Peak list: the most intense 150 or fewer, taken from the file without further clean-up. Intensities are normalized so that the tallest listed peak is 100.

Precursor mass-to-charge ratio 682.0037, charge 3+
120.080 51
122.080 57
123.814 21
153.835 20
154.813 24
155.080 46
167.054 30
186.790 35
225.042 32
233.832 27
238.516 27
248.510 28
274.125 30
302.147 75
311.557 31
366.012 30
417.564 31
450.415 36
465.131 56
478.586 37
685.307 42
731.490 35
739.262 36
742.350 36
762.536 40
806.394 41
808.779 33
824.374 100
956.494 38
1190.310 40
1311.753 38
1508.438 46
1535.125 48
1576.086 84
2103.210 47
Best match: GPFLFIFNFHPSNSYEK - fairly high, 90%
Monoisotopic mass: 2042.9890 Da; Matched intensity: 25%; Bonds covered: 4 of 16; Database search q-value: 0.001; Precursor neutral mass: 2042.989 Da; Stretches of unproven order: G1-P2, L4-I6, F7-H10, P11-K17
Fragment annotation: F immonium (120.08) | b2 (155.08) | b3 (302.15) | y11++ (685.31) | y13-H2O++ (806.39) | y7 (824.37)

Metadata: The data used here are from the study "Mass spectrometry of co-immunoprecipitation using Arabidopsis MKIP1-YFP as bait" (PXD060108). The sample was prepared from Arabidopsis thaliana. Sample details: strain: Col-0; extract: anti-YFP co-immunoprecipitate. The digest was prepared with trypsin. Spectrometer: Q Exactive. Charge deconvolution was applied to those fragments whose charge was readable.